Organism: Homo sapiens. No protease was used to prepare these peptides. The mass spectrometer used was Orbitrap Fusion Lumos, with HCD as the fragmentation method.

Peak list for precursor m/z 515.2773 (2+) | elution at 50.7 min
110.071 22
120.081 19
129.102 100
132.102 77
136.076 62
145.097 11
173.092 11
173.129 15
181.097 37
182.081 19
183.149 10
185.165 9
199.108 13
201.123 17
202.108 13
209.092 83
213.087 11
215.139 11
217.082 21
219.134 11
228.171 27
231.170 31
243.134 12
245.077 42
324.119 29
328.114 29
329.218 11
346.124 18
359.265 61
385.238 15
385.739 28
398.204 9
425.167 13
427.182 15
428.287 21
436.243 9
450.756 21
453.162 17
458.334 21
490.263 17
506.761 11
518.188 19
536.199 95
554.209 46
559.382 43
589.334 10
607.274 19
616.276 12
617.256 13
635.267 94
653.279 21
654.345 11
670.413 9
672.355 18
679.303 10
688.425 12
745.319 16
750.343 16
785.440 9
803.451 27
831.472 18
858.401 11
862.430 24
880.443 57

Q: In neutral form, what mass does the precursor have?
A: 1028.540 Da, which is the difference m/z − 1.00728 multiplied by 2.

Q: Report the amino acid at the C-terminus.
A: Leucine or isoleucine (L/I).

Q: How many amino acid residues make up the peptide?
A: Number of residues: 9.

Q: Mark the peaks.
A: y1+ +L = 132.102, y2+ +V = 231.170, y3+ +K = 359.265, y4+ +V = 458.334, y5+ +T = 559.382, y6+ +E = 688.425, y7+ +D = 803.451, y8++ +P = 450.756, y6-H2O+ = 670.413, y7-H2O+ = 785.440, b2-H2O+ = 209.092, b3-H2O+ = 324.119, b4-H2O+ = 453.162, b5-H2O+ = 554.209, b6-H2O+ = 653.279, b8-H2O+ = 880.443, a2+ = 199.108, p-NH3++ = 506.761, int. DET-H2O = 328.114, int. TVK = 329.218, int. DET = 346.124, int. TVKV = 428.287

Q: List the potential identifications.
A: EPDETVKVL (confident)